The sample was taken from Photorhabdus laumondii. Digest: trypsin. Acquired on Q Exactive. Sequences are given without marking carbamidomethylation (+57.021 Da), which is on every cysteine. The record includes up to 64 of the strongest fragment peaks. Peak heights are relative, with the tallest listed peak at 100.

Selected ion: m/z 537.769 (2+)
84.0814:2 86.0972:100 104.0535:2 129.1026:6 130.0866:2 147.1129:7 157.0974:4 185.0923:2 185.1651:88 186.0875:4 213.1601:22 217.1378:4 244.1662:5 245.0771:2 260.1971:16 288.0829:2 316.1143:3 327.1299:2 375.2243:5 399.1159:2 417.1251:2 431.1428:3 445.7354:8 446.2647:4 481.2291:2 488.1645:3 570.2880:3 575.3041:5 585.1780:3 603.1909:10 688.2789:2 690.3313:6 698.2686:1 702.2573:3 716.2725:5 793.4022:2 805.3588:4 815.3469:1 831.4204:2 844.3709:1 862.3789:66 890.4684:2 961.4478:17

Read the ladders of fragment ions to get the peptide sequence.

The precursor is at m/z 537.769, its charge is 2+, and its neutral mass is 1073.523 Da.

Beginning at water plus a proton (19.018), read the y ions from the C-terminus:
y1 147.1129: +128.0951 = K
y2 260.1971: +113.0842 = L/I
y3 375.2243: +115.0272 = D
y4 446.2647: +71.0404 = A
y5 575.3041: +129.0394 = E
y6 690.3313: +115.0272 = D
y7 805.3588: +115.0275 = D
y8 862.3789: +57.0201 = G
y9 961.4478: +99.0689 = V
End of the y ladder to MH+: 113.08 = L/I

Series: b; read from: N-terminus; start: a proton (1.007):
b2 213.1601: +212.1528 = tentatively L/I + V, order unknown
b 815.3469: +602.1868 = residues left unassigned
Gap between the last b ion and the whole peptide (MH+, less water): 241.17 = tentatively K + L/I, order unknown

Spectrum assigned to IVGDDEADIK (calc. 1073.524 Da). The masses do not tell L from I, so that choice is not read from the ladders.

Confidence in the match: confident
Labelled peaks: 86.0972: imm L/I; 185.1651: a2; 862.3789: y8; 213.1601: b2; 961.4478: y9; 260.1971: y2; 147.1129: y1; 690.3313: y6; 129.1026: y1-H2O; 575.3041: y5; 375.2243: y3; 446.2647: y4; 157.0974: VG internal; 805.3588: y7; 316.1143: DEA internal; 431.1428: DDEA internal; 481.2291: y9²⁺; 417.1251: GDDE internal; 130.0866: y1-NH3; 288.0829: GDD internal; 245.0771: DE internal; 84.0814: imm K-NH3; 815.3469: b8; 844.3709: y8-H2O